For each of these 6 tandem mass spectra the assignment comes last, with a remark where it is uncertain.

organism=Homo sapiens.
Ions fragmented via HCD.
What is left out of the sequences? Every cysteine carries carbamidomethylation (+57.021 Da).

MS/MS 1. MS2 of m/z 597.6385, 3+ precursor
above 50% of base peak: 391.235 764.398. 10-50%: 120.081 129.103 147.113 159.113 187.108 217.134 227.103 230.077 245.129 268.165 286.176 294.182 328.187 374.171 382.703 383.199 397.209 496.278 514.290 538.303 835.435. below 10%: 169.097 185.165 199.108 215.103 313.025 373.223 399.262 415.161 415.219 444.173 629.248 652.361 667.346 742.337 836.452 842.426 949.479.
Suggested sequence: VSVLDVNDNAPEFPFK [99%]
Mods: none; Observed mass: 1789.894 Da
Peak labels: 764.40 y6, 391.24 y3, 538.30 y4, 382.70 y6^2, 268.17 b3-H2O, 187.11 b2, 227.10 internal PE, 159.11 a2, 835.44 y7, 120.08 F immonium, 496.28 b5-H2O, 217.13 internal FP-CO, 245.13 internal FP, 514.29 b5, 129.10 y1-H2O, 147.11 y1, 230.08 internal ND, 328.19 internal VLD, 286.18 b3, 294.18 y2, 374.17 internal PEF, 199.11 internal PE-CO, 667.35 y5, 415.22 internal SVLD, 215.10 internal DV, 842.43 b8, 399.26 b4, 444.17 internal DVND, 169.10 b2-H2O, 415.16 internal NDNA, 373.22 y3-H2O, 949.48 y8

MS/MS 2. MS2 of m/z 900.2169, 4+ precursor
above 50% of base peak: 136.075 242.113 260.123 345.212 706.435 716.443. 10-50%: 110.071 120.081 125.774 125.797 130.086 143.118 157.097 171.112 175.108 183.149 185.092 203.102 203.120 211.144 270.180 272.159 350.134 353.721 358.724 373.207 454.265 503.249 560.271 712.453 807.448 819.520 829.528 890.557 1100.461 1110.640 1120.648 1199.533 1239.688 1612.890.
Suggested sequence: (carb)-ASGRTTGIVMDSGDGVTHTVPIYEGYALPHAILR [60%]; anything else [40%]
Observed mass: 3596.838 Da
Peak labels: 706.44 y6, 242.11 internal TTG-H2O, 136.08 Y immonium, 260.12 internal TTG, 345.21 y6-NH3^2, 373.21 internal TTGI, 353.72 y6^2, 1110.64 y10, 890.56 y8, 819.52 y7, 270.18 internal GIV, 350.13 internal YEG, 110.07 H immonium, 1612.89 y14, 272.16 internal TGI, 503.25 internal PIYE, 560.27 internal PIYEG, 1239.69 y11

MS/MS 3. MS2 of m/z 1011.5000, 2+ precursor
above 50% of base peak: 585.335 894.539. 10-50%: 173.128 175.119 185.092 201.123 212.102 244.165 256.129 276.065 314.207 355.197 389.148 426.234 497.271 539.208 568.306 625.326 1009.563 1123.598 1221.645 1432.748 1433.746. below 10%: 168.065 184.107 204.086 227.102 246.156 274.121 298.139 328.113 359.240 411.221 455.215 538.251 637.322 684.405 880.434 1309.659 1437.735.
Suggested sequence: SLLCDPNPDDPLVPEIAR as its M+1 isotope [60%]; SLLCDPN(deam)PDDPLVPEIAR [25%]
Observed mass: 2020.985 Da (M+1 peak)
Peak labels under the best match: 585.34 y5, 894.54 y8, 201.12 b2, 1221.65 y11, 1433.75 y13+i, 1432.75 y13, 568.31 y5-NH3, 173.13 a2, 212.10 internal PN, 389.15 internal LCD, 539.21 internal PNPDD, 276.07 internal CD, 1009.56 y9, 314.21 b3, 175.12 y1, 684.41 y6, 359.24 y3, 328.11 internal PDD, 184.11 internal PN-CO, 246.16 y2, 227.10 internal PE, 538.25 internal PDDPL, 274.12 internal LC, 637.32 internal PDDPLV, 411.22 internal PEIA

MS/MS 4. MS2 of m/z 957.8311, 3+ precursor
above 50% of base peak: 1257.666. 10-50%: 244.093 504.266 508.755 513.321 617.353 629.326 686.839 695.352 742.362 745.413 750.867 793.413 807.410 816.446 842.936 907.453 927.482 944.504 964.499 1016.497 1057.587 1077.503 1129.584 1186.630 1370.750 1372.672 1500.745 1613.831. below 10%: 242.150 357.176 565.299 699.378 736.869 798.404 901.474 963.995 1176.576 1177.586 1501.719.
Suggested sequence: RKLDGETTDLQDQIAELQAQIDELK as its M+1 isotope [90%]
Mods: none; Observed mass: 2870.471 Da (M+1 peak)
Peak labels: 750.87 b13^2, 816.45 y7, 686.84 b12^2, 944.50 y8, 1186.63 y10, 1057.59 y9, 807.41 b14^2, 907.45 b16^2, 1016.50 b9, 1372.67 b12, 504.27 y4, 1370.75 y12, 1613.83 b14, 927.48 y8-NH3, 508.76 b9^2, 1129.58 b10, 745.41 y6, 629.33 b11^2, 842.94 b15^2, 1500.75 b13, 513.32 b4, 742.36 b13-NH3^2, 617.35 y5, 964.50 b17^2+i, 244.09 internal QD, 357.18 internal DLQ, 798.40 b14-H2O^2, 242.15 internal LQ, 699.38 b6, 565.30 b10^2, 901.47 b8, 964.00 b17^2

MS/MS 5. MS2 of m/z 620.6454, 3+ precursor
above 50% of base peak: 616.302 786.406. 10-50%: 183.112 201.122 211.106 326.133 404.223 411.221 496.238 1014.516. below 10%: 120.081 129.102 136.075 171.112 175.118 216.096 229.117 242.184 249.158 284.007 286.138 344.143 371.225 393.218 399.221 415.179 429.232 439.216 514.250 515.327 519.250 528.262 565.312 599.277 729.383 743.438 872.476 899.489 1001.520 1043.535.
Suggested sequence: (carb)-RFDREVDIGIPDATGR [99%]
Mods: carbamylation on the N-terminus; Observed mass: 1858.914 Da
Peak labels: 616.30 y6, 786.41 y8, 404.22 y4, 201.12 internal EV-CO, 326.13 internal EVD-H2O, 1014.52 y10, 211.11 internal EV-H2O, 344.14 internal EVD, 899.49 y9, 729.38 y7, 286.14 internal DIG, 229.12 internal EV, 175.12 y1, 519.25 y5, 399.22 internal DIGI, 120.08 F immonium, 599.28 y6-NH3, 171.11 internal IG

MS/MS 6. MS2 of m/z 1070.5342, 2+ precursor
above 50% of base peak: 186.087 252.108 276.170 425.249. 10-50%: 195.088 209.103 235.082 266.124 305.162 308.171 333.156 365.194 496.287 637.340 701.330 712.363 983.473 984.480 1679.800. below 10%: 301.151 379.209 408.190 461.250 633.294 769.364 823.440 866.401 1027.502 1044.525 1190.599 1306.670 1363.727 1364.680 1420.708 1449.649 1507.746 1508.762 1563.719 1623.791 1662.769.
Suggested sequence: (carb)-AAFKGDSGGPLLCNNVAHGIV [99%]
Mods: carbamylation on the N-terminus; Observed mass: 2139.054 Da
Peak labels: 186.09 b2, 425.25 y4, 276.17 internal FK, 195.09 internal HG, 308.17 internal VAH, 1679.80 y17, 333.16 b3, 984.48 y9+i, 496.29 y5, 266.12 internal AHG, 983.47 y9, 209.10 internal AH, 305.16 a3, 365.19 internal VAHG, 461.25 b4, 301.15 internal KGD, 1420.71 y14, 1306.67 y12, 1507.75 y15, 379.21 internal AHGI, 823.44 y8, 633.29 b6, 1044.53 b11, 1662.77 y17-NH3, 1027.50 b11-NH3, 1363.73 y13